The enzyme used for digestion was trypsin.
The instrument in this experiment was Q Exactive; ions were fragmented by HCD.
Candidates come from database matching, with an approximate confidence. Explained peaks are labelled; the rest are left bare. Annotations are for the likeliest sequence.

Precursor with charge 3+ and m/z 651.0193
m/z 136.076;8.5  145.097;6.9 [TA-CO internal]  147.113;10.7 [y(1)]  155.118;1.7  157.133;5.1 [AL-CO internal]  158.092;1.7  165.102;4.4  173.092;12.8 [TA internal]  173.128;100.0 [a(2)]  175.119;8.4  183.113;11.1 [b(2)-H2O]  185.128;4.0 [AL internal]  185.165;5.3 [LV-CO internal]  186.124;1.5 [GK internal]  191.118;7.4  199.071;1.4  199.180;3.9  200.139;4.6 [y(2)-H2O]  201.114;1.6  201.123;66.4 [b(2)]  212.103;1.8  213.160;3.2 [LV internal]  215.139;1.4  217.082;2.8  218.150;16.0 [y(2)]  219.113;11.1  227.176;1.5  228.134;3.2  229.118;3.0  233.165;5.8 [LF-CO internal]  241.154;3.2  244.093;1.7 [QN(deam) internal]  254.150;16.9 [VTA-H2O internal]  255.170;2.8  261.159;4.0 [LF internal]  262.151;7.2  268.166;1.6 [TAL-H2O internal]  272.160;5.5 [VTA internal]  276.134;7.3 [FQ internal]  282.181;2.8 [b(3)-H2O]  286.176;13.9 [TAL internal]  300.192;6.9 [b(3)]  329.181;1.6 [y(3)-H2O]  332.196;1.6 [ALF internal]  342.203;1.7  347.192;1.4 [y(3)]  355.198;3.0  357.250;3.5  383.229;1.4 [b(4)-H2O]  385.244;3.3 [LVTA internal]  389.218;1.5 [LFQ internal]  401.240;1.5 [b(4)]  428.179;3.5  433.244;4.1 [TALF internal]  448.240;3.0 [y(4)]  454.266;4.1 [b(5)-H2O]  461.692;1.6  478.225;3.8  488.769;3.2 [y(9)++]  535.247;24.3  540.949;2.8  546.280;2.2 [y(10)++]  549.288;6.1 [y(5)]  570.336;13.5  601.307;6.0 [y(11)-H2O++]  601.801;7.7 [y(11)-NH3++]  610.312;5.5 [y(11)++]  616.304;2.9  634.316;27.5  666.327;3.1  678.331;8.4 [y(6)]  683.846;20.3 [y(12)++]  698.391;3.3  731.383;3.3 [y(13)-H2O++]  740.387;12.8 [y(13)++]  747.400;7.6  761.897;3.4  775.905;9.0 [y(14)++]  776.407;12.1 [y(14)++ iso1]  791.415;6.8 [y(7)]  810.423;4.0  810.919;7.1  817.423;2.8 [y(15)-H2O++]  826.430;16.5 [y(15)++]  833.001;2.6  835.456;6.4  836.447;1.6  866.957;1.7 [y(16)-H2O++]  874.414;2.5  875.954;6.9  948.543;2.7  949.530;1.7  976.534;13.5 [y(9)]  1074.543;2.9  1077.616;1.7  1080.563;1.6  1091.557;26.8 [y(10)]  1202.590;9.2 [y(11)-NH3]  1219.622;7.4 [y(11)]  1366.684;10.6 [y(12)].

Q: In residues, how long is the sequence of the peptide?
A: A total of 18 residues.

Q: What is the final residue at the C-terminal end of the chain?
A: K (lysine).

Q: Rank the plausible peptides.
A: SLVTALFQN(deam)GKIETTEAK - 99%

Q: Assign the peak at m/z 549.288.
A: At m/z 549.288: y(5), corresponding to the last 5 residues (TTEAK), charge 1+.

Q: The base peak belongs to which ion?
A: The m/z 173.128 peak is a(2), meaning the first 2 residues (SL), charge 1+, minus CO.

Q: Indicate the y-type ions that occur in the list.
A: y1, y2, y3, y4, y5, y6, y7, y9, y10, y11, y12, y13, y14 and y15.